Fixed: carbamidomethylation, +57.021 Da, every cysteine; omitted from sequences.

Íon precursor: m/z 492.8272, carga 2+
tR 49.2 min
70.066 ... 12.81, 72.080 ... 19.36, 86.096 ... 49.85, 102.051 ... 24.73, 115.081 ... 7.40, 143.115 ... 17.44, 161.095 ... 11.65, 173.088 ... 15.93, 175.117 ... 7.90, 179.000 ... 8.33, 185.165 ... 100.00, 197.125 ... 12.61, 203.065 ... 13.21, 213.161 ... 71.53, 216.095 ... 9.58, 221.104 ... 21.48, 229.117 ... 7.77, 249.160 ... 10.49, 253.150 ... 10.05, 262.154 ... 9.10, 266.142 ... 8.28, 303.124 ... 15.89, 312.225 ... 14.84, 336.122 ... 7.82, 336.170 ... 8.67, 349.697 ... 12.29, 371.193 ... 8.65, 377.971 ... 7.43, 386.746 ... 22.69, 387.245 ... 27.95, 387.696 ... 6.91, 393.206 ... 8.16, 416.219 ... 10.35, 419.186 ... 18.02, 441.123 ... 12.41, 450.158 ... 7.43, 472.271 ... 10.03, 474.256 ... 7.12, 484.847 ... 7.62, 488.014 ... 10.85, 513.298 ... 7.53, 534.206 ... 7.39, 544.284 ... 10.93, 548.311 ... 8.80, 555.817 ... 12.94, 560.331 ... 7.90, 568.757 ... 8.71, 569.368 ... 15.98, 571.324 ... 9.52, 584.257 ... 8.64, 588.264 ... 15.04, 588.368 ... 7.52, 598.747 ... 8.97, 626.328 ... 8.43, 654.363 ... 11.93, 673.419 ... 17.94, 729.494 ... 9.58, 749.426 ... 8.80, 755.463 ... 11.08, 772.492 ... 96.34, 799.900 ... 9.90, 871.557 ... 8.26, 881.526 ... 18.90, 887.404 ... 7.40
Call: IVVIKEIK(+43.01)
Conf.: strong
PTMs: carbamylation on K8
Formula: C46H85N11O12
Mass error: +2.0 ppm
Bond coverage: 4 of 7
Order not shown by the fragments: K5-K8
Fragment annotation:
70.066 ... 12.81 <?>, 72.080 ... 19.36 <immonium V>, 86.096 ... 49.85 <immonium L/I>, 102.051 ... 24.73 <?>, 115.081 ... 7.40 <?>, 143.115 ... 17.44 <?>, 161.095 ... 11.65 <?>, 173.088 ... 15.93 <y1-17>, 175.117 ... 7.90 <?>, 179.000 ... 8.33 <?>, 185.165 ... 100.00 <a2>, 197.125 ... 12.61 <?>, 203.065 ... 13.21 <?>, 213.161 ... 71.53 <b2>, 216.095 ... 9.58 <?>, 221.104 ... 21.48 <?>, 229.117 ... 7.77 <?>, 249.160 ... 10.49 <?>, 253.150 ... 10.05 <?>, 262.154 ... 9.10 <?>, 266.142 ... 8.28 <?>, 303.124 ... 15.89 <?>, 312.225 ... 14.84 <b3>, 336.122 ... 7.82 <?>, 336.170 ... 8.67 <?>, 349.697 ... 12.29 <?>, 371.193 ... 8.65 <?>, 377.971 ... 7.43 <?>, 386.746 ... 22.69 <y6(2+)>, 387.245 ... 27.95 <?>, 387.696 ... 6.91 <?>, 393.206 ... 8.16 <?>, 416.219 ... 10.35 <?>, 419.186 ... 18.02 <?>, 441.123 ... 12.41 <?>, 450.158 ... 7.43 <?>, 472.271 ... 10.03 <?>, 474.256 ... 7.12 <?>, 484.847 ... 7.62 <?>, 488.014 ... 10.85 <?>, 513.298 ... 7.53 <?>, 534.206 ... 7.39 <?>, 544.284 ... 10.93 <?>, 548.311 ... 8.80 <?>, 555.817 ... 12.94 <?>, 560.331 ... 7.90 <y4>, 568.757 ... 8.71 <?>, 569.368 ... 15.98 <?>, 571.324 ... 9.52 <?>, 584.257 ... 8.64 <?>, 588.264 ... 15.04 <?>, 588.368 ... 7.52 <?>, 598.747 ... 8.97 <?>, 626.328 ... 8.43 <?>, 654.363 ... 11.93 <?>, 673.419 ... 17.94 <y5>, 729.494 ... 9.58 <?>, 749.426 ... 8.80 <?>, 755.463 ... 11.08 <y6-17>, 772.492 ... 96.34 <y6>, 799.900 ... 9.90 <?>, 871.557 ... 8.26 <y7>, 881.526 ... 18.90 <?>, 887.404 ... 7.40 <?>

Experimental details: Taxon: Morus alba. The sample: material: suspension culture cells; extract: total protein, phenol extraction, tryptic digest. Cleaved with trypsin. The mass spectrometer used was 6550 iFunnel Q-TOF LC/MS, with CID as the fragmentation method.